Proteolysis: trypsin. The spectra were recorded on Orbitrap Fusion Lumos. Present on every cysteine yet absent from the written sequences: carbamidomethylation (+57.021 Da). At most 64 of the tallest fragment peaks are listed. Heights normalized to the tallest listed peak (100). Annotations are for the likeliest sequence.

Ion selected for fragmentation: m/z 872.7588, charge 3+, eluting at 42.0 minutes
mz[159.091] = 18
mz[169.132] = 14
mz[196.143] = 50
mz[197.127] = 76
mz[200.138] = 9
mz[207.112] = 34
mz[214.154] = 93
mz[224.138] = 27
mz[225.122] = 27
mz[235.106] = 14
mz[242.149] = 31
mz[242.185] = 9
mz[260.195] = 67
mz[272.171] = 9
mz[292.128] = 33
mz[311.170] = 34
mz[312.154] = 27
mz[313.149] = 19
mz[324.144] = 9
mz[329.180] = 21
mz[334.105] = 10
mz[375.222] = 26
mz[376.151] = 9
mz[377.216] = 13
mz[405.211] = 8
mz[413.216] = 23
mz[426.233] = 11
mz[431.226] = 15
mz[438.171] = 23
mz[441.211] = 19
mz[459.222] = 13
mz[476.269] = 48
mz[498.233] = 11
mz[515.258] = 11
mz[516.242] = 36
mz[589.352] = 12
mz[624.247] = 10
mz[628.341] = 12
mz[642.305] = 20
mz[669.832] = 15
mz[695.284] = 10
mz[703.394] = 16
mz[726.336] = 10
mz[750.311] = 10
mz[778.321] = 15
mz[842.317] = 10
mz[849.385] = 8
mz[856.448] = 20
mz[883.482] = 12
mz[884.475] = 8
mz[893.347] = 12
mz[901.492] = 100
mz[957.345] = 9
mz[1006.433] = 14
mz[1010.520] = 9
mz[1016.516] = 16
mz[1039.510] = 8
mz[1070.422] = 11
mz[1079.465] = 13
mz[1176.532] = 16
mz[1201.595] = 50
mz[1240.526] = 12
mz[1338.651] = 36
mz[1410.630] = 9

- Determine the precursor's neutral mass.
  Neutral mass: 2615.255 Da; formula: (m/z − 1.00728) × 3.

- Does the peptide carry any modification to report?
  Yes. To be listed: oxidation on M9.

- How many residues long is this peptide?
  It has 23 residues.

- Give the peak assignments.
  159.09 → imm(W)
207.11 → int(SF-CO)
214.15 → a2
224.14 → b2-H2O
225.12 → b2-NH3
235.11 → int(SF)
242.15 → b2
242.19 → y2-H2O
260.20 → y2
292.13 → int(SFG)
311.17 → b3-H2O
312.15 → b3-NH3
313.15 → int(PTN)
324.14 → int(WH)
329.18 → b3
334.11 → int(DM(ox)A)
375.22 → y3
376.15 → int(LDM(ox))
405.21 → int(LSFG)
426.23 → int(PTNI)
438.17 → int(HGQD)
459.22 → b4-NH3
476.27 → y4
515.26 → b5-H2O
516.24 → b5-NH3
589.35 → y5
628.34 → b6-H2O
642.31 → int(PTNITD)
669.83 → y12²⁺
703.39 → y6
849.39 → b15-H2O²⁺
856.45 → b8-H2O
883.48 → y8-H2O
884.48 → y8-NH3
901.49 → y8
1016.52 → y9
1201.60 → y11
1338.65 → y12

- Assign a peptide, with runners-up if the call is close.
  QLSFGLLDM(ox)AWHGQDPTNITDLK
Assignment confidence: high

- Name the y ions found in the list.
  y2, y3, y4, y5, y6, y8, y9, y11 and y12.

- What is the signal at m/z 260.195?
  Assignment for m/z 260.195: y2, i.e. the last 2 residues (LK), charge 1+.

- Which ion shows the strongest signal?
  m/z 901.492, ion y8, the last 8 residues (PTNITDLK), charge 1+.